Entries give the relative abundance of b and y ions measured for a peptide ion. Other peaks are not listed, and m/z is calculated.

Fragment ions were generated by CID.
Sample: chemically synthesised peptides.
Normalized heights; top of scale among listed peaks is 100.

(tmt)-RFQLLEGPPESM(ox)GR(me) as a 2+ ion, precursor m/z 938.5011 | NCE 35
386.271 5 b1
430.700 2 y8²⁺
480.223 5 y4
533.340 5 b2
585.845 1 b8²⁺
634.372 3 b9²⁺
661.398 4 b3
672.335 6 y12²⁺
698.893 4 b10²⁺
706.319 3 y6
742.409 4 b11²⁺
774.482 6 b4
803.372 6 y7
815.927 2 b12²⁺
844.437 4 b13²⁺
860.393 61 y8
887.566 17 b5
989.436 4 y9
1016.609 100 b6
1073.630 16 b7
1102.520 3 y10
1170.683 1 b8
1215.604 3 y11
1343.662 11 y12
1396.779 26 b10
1483.811 2 b11
1490.731 4 y13
1687.868 4 b13

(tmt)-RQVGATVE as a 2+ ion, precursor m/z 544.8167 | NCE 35
247.129 8 y2
335.714 6 b4²⁺
371.232 8 b5²⁺
386.271 6 b1
419.214 2 y4
421.756 100 b6²⁺
471.290 88 b7²⁺
514.330 12 b2
613.398 6 b3
670.420 4 b4
741.457 10 b5
842.505 22 b6
941.573 28 b7

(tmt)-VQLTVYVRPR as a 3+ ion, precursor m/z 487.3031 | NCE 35
175.119 43 y1
214.640 7 y3²⁺
264.174 7 y4²⁺
272.172 43 y2
329.239 25 b1
345.706 71 y5²⁺
395.240 36 y6²⁺
428.273 25 y3
445.764 75 y7²⁺
457.297 93 b2
502.306 64 y8²⁺
527.341 39 y4
566.335 39 y9²⁺
570.381 79 b3
594.869 61 b8²⁺
643.395 50 b9²⁺
671.429 100 b4
690.405 68 y5
770.497 71 b5
789.473 21 y6
890.521 11 y7
933.561 18 b6

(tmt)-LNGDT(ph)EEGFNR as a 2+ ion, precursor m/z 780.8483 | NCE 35
289.162 3 y2
311.651 1 y5²⁺
343.254 11 b1
376.172 24 y6²⁺
436.230 4 y3
457.297 13 b2
466.679 4 y7²⁺
493.252 54 y4
514.319 6 b3
609.725 2 y10²⁺
622.294 40 y5
629.346 70 b4
751.337 100 y6
810.360 6 b5
932.351 21 y7
939.402 8 b6
1047.378 2 y8
1068.445 31 b7
1104.399 9 y9
1125.466 4 b8
1218.442 9 y10
1272.535 7 b9
1386.578 10 b10

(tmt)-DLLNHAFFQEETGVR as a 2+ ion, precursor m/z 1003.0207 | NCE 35
331.209 3 y3
345.197 54 b1
432.257 33 y4
458.281 45 b2
520.790 6 b7²⁺
556.772 1 y9²⁺
561.299 30 y5
571.365 50 b3
594.324 4 b8²⁺
658.353 9 b9²⁺
660.820 4 y11²⁺
685.408 75 b4
690.342 19 y6
717.842 2 y12²⁺
722.875 12 b10²⁺
774.384 5 y13²⁺
787.396 11 b11²⁺
818.400 23 y7
822.467 74 b5
830.926 29 y14²⁺
837.920 4 b12²⁺
866.431 13 b13²⁺
893.504 57 b6
915.965 9 b14²⁺
965.469 53 y8
1040.573 32 b7
1112.537 87 y9
1183.574 100 y10
1187.641 22 b8
1315.700 21 b9
1320.633 80 y11
1434.676 62 y12
1444.742 20 b10
1547.760 29 y13
1573.785 16 b11
1660.844 30 y14
1674.833 3 b12
1731.854 3 b13
1830.922 15 b14

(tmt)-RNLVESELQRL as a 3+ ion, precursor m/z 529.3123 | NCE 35
250.661 27 b2²⁺
307.203 18 b3²⁺
356.737 27 b4²⁺
416.262 45 y3
421.258 100 b5²⁺
464.774 27 b6²⁺
585.838 55 b8²⁺
649.867 55 b9²⁺
658.388 36 y5
745.420 64 y6
874.463 36 y7